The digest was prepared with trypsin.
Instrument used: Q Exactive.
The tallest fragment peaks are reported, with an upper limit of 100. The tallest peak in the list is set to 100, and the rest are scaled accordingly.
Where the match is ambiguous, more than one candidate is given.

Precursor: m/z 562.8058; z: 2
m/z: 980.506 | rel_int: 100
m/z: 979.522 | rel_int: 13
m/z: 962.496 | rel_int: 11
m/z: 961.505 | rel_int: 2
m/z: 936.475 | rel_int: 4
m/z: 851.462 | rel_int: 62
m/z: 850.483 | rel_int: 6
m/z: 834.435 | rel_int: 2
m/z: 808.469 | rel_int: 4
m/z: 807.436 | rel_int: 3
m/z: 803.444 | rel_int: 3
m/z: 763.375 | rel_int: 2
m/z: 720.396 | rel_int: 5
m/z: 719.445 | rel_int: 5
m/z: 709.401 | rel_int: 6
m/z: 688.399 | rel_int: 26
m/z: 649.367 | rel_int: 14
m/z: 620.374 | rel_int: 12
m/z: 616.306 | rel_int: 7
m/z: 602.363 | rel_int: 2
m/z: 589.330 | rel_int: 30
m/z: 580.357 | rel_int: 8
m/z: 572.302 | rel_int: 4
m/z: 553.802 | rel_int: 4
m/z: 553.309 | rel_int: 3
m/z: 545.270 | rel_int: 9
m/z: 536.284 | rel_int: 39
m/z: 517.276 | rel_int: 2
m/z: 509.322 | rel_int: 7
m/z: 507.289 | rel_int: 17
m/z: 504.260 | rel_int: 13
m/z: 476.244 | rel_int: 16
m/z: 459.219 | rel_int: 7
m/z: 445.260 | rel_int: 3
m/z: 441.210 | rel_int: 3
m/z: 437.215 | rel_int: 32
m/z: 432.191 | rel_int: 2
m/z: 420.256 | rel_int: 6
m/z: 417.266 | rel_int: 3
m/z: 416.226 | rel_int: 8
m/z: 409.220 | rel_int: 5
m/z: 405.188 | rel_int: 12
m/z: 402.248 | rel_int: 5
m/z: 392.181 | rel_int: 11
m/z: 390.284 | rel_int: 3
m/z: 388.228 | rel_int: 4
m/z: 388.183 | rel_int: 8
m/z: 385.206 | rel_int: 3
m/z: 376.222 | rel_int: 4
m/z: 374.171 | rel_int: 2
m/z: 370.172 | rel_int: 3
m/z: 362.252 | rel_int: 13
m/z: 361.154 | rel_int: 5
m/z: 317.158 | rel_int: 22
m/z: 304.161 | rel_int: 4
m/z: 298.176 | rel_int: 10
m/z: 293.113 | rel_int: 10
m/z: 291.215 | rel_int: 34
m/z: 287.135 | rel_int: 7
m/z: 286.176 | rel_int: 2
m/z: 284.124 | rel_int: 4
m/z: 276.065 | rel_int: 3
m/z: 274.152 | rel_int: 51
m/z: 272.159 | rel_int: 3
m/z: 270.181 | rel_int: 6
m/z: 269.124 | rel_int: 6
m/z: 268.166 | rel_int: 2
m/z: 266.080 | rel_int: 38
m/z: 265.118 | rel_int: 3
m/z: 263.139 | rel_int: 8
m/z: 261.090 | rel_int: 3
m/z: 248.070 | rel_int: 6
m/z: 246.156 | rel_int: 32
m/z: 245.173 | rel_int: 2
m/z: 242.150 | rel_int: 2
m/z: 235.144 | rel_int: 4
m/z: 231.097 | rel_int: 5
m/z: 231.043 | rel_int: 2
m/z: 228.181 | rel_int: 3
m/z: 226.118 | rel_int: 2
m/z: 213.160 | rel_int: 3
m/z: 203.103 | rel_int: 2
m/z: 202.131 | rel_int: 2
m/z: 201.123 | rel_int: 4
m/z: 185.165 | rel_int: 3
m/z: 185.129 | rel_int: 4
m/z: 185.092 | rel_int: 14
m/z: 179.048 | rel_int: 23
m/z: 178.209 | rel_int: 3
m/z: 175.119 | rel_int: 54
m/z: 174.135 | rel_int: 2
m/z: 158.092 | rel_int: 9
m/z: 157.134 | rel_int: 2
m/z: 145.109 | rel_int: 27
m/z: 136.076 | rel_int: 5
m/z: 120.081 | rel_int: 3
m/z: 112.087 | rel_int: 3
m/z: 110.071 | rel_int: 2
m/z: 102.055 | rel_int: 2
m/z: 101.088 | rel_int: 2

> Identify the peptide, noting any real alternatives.
- [+144.1021]-EYVIATER | high, 99%

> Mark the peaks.
- 851.462: y7
- 175.119: y1
- 274.152: b1
- 536.284: b3
- 437.215: b2
- 246.156: a1
- 589.330: y5
- 145.109: intact tag
- 688.399: y6
- 476.244: y4
- 649.367: b4
- 158.092: y1-NH3
- 388.183: y3-NH3
- 263.139: internal YV
- 287.135: y2-NH3
- 459.219: y4-NH3
- 231.097: internal TE
- 136.076: imm. Y
- 409.220: a2
- 553.802: precursor-H2O++
- 235.144: internal YV-CO
- 304.161: y2
- 572.302: y5-NH3
- 185.129: internal IA
- 376.222: internal YVI
- 803.444: b6-H2O
- 112.087: imm. R-NH3
- 185.165: internal VI-CO
- 213.160: internal VI
- 102.055: imm. E
- 157.134: internal IA-CO
- 203.103: internal TE-CO
- 834.435: y7-NH3
- 286.176: internal IAT
- 268.166: internal IAT-H2O

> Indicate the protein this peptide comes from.
Lactotransferrin (Ltf, P08071), residues 682 to 689.

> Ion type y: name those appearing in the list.
y1, y2, y4, y5, y6 and y7.